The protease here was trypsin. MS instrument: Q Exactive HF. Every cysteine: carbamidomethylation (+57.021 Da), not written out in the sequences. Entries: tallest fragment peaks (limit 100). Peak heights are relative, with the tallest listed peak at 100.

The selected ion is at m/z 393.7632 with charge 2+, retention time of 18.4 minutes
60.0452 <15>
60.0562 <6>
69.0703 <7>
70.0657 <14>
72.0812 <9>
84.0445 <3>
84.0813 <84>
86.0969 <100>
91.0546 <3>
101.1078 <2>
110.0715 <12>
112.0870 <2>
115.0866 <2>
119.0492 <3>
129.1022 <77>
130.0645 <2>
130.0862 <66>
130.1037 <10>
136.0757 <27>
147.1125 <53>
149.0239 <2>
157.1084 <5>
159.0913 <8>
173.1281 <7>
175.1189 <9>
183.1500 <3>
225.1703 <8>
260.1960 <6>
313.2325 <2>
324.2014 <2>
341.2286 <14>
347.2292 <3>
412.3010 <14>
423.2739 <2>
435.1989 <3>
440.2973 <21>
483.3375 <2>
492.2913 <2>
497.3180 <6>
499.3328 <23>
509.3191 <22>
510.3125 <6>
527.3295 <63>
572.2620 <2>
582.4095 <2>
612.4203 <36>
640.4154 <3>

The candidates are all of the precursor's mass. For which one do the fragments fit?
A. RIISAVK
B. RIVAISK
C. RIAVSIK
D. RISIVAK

Option C, RIAVSIK.

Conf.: 95%
Ion assignments: immonium L/I = 86.0969, immonium K-NH3 = 84.0813, y1-H2O+ = 129.1022, y1-NH3+ = 130.0862, b5+ = 527.3295, y1+ = 147.1125, a6+ = 612.4203, a5+ = 499.3328, b5-H2O+ = 509.3191, b4+ = 440.2973, immonium S = 60.0452, a4+ = 412.3010, b3+ = 341.2286, y1-H2O+ iso1 = 130.1037, immonium V = 72.0812, y2+ = 260.1960, b6+ = 640.4154, y3+ = 347.2292, b4-NH3+ = 423.2739, b3-NH3+ = 324.2014, immonium R-NH3 = 112.0870, immonium K = 101.1078, a3+ = 313.2325